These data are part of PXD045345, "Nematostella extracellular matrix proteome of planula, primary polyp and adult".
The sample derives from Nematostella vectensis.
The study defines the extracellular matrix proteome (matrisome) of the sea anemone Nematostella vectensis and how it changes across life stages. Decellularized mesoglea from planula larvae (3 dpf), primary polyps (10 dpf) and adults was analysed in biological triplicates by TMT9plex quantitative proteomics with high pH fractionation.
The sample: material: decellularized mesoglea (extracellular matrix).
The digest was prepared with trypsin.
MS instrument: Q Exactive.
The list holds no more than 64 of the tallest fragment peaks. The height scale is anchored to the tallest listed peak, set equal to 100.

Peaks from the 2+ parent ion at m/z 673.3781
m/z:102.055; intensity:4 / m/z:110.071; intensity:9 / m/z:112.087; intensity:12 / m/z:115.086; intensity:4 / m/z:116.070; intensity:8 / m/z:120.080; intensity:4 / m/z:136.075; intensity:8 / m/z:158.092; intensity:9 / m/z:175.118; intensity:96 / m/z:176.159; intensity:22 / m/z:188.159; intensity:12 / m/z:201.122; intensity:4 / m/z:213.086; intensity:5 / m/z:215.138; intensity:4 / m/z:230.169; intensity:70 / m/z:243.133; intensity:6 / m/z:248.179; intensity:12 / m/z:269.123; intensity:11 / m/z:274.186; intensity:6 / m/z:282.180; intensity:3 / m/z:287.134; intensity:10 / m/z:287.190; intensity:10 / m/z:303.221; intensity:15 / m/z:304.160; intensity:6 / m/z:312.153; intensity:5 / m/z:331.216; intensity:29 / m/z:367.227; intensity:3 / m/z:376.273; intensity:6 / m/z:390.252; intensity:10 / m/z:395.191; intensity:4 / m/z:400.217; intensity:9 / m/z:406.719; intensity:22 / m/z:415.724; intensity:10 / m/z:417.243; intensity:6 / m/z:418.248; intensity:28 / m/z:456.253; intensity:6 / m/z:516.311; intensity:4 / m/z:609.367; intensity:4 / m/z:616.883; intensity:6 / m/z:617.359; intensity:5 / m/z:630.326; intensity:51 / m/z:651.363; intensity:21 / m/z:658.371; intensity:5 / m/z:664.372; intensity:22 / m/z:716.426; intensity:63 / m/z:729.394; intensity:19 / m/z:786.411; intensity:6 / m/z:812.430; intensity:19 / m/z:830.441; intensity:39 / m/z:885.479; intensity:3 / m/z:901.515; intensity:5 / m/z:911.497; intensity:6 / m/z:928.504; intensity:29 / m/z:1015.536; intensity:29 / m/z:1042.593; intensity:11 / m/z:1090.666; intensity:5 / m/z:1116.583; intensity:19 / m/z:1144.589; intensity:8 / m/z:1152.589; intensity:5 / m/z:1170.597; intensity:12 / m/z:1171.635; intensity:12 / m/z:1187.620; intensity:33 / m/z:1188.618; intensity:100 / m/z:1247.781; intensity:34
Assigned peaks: {"175.118": "y1 +R", "304.160": "y2 +E", "417.243": "y3 +I", "516.311": "y4 +V", "617.359": "y5 +T", "716.426": "y6 +V", "928.504": "y8 +PD", "1015.536": "y9 +S", "331.216": "b1 +[TMT6plex]-T", "418.248": "b2 +S", "630.326": "b4 +PD", "729.394": "b5 +V", "830.441": "b6 +T", "1042.593": "b8 +VI", "1171.635": "b9 +E", "158.092": "y1-NH3", "287.134": "y2-NH3", "400.217": "y3-NH3", "812.430": "b6-H2O", "911.497": "b7-H2O", "303.221": "a1", "390.252": "a2", "664.372": "precursor-H2O²⁺", "201.122": "int. VT", "213.086": "int. PD", "215.138": "int. IE-CO", "243.133": "int. IE", "312.153": "int. PDV", "102.055": "E immonium", "112.087": "R-NH3 immonium", "230.169": "tag ion"}
Suggested sequence: [TMT6plex]-TSPDVTVIER
Confidence: firm, 99%
PTMs: a TMT 6/10/11-plex tag on the N-terminus
Share of listed intensity explained: 60%
Bonds covered: 8 of 9
Protein match: Uncharacterized protein (NEMVEDRAFT_v1g223229, A7T734)
Organism: Nematostella vectensis
Observed mass: 1344.742 Da